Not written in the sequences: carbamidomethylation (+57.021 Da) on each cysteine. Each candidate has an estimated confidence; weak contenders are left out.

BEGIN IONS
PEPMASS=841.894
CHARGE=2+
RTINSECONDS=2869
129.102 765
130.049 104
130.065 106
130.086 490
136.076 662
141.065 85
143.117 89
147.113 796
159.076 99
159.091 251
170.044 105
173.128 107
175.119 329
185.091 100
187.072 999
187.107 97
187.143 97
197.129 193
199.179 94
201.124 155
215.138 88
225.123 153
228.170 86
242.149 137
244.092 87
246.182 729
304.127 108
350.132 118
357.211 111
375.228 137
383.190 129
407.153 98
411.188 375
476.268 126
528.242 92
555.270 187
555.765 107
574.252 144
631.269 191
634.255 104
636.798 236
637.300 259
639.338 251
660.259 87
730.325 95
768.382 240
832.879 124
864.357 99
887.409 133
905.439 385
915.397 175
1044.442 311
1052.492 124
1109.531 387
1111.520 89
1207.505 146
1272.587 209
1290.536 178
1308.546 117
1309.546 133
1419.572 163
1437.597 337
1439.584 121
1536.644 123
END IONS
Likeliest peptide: ELGE[Dehydrated]YGFHEYTEVK, probability 0.45 / E[Dehydrated]LGEYGFHEYTEVK, probability 0.40 / another sequence or form, probability 0.15
The fragments leave the site open.
Source protein: Aldehyde dehydrogenase 1A1 (ALDH1A1, P00352)
Residues: 477-490
Neutral mass: 1681.773 Da
Fragment assignments (first sequence):
y1-H2O	129.102
y1-NH3	130.086
Y immonium	136.076
y1	147.113
a2	215.138
b2-H2O	225.123
y2-H2O	228.170
y2	246.182
y3-H2O	357.211
y3	375.228
a4	383.190
b4	411.188
y4	476.268
y9 2+	555.270
b5	574.252
b6	631.269
y10 2+	636.798
y10 2+ isotope	637.300
y5	639.338
y6	768.382
parent-H2O 2+	832.879
y7-H2O	887.409
y7	905.439
b8	915.397
b9	1044.442
y8	1052.492
y9	1109.531
b10	1207.505
y10	1272.587
b11-H2O	1290.536
b11	1308.546
b11 isotope	1309.546
b12-H2O	1419.572
b12	1437.597
b13	1536.644

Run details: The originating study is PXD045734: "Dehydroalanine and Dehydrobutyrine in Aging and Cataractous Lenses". In terms of species, the sample is from Homo sapiens. Proteolysis: trypsin. Mass spectrometer Q Exactive, fragmentation HCD.